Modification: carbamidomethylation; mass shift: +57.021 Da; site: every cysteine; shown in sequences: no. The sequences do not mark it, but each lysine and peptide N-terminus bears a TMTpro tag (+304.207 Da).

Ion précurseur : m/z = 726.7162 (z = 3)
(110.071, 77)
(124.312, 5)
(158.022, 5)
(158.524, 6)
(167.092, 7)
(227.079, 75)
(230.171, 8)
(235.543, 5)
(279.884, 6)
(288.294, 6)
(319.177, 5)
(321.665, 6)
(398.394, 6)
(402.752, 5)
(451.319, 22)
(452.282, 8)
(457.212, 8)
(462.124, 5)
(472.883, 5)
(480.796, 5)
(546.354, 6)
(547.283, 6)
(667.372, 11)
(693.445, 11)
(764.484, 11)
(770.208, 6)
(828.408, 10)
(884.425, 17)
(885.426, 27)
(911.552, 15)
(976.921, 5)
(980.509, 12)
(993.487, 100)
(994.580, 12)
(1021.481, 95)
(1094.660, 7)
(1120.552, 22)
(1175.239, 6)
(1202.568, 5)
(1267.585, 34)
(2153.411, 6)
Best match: FSQCGHVM(+15.99)FAEIK
Certainty: 0.99
Calculated monoisotopic mass: 2177.1259 Da | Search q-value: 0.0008 | Observed mass: 2177.127 Da
Interpreted peaks: immonium H (110.071), y1 (451.319), b1 (452.282), y11^3 (547.283), b3 (667.372), y3 (693.445), y4 (764.484), b5 (884.425), y5 (911.552), a6 (993.487), b6 (1021.481), b7 (1120.552), b8 (1267.585)

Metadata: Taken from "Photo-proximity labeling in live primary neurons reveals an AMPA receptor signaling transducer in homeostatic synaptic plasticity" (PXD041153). The sample was obtained from Rattus norvegicus. Sample conditions: material: primary neurons. Cleaved with trypsin. Mass spectrometer used: Orbitrap Exploris 480. These are deconvoluted peaks, so an ion of higher charge, the precursor included, can appear at its 1+ m/z.